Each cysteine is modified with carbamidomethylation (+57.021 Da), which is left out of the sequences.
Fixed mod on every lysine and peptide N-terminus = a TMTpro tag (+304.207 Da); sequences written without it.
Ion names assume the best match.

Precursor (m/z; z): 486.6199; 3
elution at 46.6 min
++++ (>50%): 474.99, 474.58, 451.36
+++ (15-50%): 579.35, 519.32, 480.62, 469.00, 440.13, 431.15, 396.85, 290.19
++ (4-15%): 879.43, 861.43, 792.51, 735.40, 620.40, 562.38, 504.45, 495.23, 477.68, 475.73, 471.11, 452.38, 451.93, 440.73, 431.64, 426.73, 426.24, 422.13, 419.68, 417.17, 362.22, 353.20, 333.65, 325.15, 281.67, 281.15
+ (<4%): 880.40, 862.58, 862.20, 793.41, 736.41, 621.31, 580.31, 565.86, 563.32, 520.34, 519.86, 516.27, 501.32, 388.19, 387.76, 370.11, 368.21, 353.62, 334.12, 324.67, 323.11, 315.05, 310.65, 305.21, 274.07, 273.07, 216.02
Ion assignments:
mz,ion
451.36,y1+ +K
579.35,y2+ +Q
290.19,y2++
333.65,y3++ +S
362.22,y4++ +G
419.68,y5++ +D
519.32,b2+ +TI
620.40,b3+ +T
735.40,b4+ +D
792.51,b5+ +G
396.85,b5++
879.43,b6+ +S
440.13,b6++
504.45,b7++ +Q
562.38,y2-NH3+
353.20,y4-H2O++
387.76,b5-H2O++
861.43,b6-H2O+
431.15,b6-H2O++
495.23,b7-H2O++
480.62,precursor-H2O+++
563.32,y2-NH3+ iso1
580.31,y2+ iso1
621.31,b3+ iso1
736.41,b4+ iso1
793.41,b5+ iso1
880.40,b6+ iso1
Suggested sequence: TITDGSQK (confidence 0.99)
Mods: only the fixed ones; Chemical formula: C50[13C]14H110N12[15N]4O21; Calculated monoisotopic mass: 1456.8383 Da; Precursor mass error: -0.3 ppm; Share of listed intensity explained: 57%; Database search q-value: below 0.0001; From protein: Adenosylhomocysteinase (ahcY, A0A291Q9P7); Protein positions: 186-193; Organism: Streptomyces formicae

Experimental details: Organism: Streptomyces formicae. Sample conditions: material: whole-cell biomass; medium: SFM agar; time: 5 days growth. The proteins underwent trypsin digestion. The mass spectrometer used was Orbitrap Eclipse, with CID as the fragmentation method. Expect fragment mass errors of up to 0.5 m/z.